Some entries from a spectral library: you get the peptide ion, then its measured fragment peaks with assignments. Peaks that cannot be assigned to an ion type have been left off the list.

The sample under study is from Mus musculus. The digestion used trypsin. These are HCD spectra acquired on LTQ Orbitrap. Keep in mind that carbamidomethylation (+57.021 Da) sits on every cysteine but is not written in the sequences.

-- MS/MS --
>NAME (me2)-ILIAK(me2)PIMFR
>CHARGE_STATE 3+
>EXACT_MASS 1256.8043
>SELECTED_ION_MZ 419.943
Peak m/z,norm. int.,ion
114.128,100,a1
120.081,5,imm. F
158.091,4,y1-NH3
175.119,19,y1
183.147,3,internal PI-CO
185.127,2,internal IA
199.180,17,internal LI-CO
211.144,19,internal PI
227.176,10,internal LI
298.211,2,internal LIA
305.162,5,y2-NH3
341.253,2,internal IAK(me2)
342.184,2,internal PIM
410.251,5,y6 2+
436.202,3,y3-NH3
438.306,2,internal IAK(me2)P
445.768,9,y7 2+
453.229,3,y3
454.339,13,internal LIAK(me2)
502.312,13,y8 2+
558.852,32,y9 2+
566.313,3,y4
646.343,4,y5-NH3
663.366,59,y5
819.492,8,y6
873.506,2,y7-NH3
890.529,27,y7
1003.620,3,y8
Confidence: 90%